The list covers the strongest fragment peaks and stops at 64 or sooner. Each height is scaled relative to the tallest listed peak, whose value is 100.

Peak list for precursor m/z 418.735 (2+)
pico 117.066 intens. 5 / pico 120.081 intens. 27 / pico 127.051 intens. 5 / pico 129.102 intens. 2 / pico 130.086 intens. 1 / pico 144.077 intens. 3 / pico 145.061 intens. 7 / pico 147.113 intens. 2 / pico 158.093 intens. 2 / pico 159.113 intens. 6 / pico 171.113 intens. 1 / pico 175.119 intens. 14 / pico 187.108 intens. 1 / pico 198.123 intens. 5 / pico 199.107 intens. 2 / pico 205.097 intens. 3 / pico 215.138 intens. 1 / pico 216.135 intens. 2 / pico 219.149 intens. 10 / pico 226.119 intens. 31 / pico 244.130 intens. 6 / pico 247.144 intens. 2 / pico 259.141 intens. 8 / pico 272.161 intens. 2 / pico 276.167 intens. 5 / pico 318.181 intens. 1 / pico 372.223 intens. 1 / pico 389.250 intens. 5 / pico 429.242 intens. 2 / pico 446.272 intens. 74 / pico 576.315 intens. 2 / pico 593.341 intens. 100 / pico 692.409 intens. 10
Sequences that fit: {"GSVFGLTR": "almost certain"}
Modifications: none | Calculated mass: 835.4552 Da | Share of listed intensity explained: 96% | Cleavages seen: 6 of 7 | From protein: Glycerol kinase (glpK, P18157) | Position in protein: 361-368 | Taxon: Bacillus subtilis | Order not shown by the fragments: G1-S2
Interpreted peaks: a2 (117.066), immonium F (120.081), b2-H2O (127.051), b2 (145.061), y1-NH3 (158.093), internal SV-CO (159.113), internal GL (171.113), y1 (175.119), internal SV (187.108), internal FG (205.097), internal LT (215.138), a3 (216.135), internal VF-CO (219.149), b3-H2O (226.119), b3 (244.130), internal VF (247.144), y2-NH3 (259.141), internal GLT (272.161), y2 (276.167), internal FGL (318.181), y3-NH3 (372.223), y3 (389.250), y4-NH3 (429.242), y4 (446.272), y5-NH3 (576.315), y5 (593.341), y6 (692.409)

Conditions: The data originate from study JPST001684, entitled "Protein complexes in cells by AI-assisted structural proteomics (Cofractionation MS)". The sample originates from Bacillus subtilis subsp. subtilis str. 168. The study maps protein–protein interactions in Bacillus subtilis by combining in-cell crosslinking MS, co-fractionation MS and AlphaFold-Multimer structure prediction. In this co-fractionation dataset, lysates of cells crosslinked in vivo with DSSO and of untreated cells (three replicates each) were separated by size exclusion chromatography and fractions analysed by label-free LC-MS/MS to compare co-elution profiles. Conditions of this sample: strain: 168. Proteins were proteolysed with trypsin. Measured on Q Exactive.